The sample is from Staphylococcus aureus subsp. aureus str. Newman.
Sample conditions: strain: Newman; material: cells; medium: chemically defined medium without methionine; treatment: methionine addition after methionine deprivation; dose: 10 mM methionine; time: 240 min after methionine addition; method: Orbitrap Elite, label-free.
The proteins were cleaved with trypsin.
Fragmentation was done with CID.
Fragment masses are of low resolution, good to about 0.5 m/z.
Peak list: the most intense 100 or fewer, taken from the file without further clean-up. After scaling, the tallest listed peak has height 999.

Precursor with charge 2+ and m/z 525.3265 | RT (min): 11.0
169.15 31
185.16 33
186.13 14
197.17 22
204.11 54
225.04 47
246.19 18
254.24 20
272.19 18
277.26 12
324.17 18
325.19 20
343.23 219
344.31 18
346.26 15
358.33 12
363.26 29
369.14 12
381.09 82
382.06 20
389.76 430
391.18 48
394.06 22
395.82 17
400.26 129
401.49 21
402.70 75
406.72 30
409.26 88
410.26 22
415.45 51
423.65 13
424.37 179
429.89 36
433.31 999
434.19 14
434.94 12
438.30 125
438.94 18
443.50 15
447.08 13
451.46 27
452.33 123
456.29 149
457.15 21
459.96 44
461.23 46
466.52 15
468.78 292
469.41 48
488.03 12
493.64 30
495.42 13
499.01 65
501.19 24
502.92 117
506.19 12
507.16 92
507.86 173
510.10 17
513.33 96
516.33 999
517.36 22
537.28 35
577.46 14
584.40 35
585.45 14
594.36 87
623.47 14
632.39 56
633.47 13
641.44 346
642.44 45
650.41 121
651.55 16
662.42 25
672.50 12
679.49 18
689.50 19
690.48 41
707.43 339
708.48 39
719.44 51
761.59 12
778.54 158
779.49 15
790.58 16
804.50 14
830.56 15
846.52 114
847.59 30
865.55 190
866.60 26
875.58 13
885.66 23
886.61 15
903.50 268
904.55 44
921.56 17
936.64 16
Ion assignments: 516.33 is precursor-H2O^2; 641.44 is b6; 903.50 is y8-H2O; 400.26 is b4; 438.30 is b8^2; 452.33 is y8-H2O^2; 650.41 is y5; 513.33 is b5; 409.26 is y3; 632.39 is y5-H2O; 391.18 is y3-H2O; 642.44 is b6 isotope; 537.28 is y4; 410.26 is y3 isotope; 651.55 is y5 isotope; 633.47 is y5-H2O isotope
Plausible peptides:
1) KISAIKYAR: confident
Modified residues: none | Bonds covered: 4 of 8 | Source protein: CTP synthase (pyrG, A6QIX1) | Protein positions: 364-372 | Measured neutral mass: 1048.638 Da | Order taken from the database: K1-A4, Y7-A8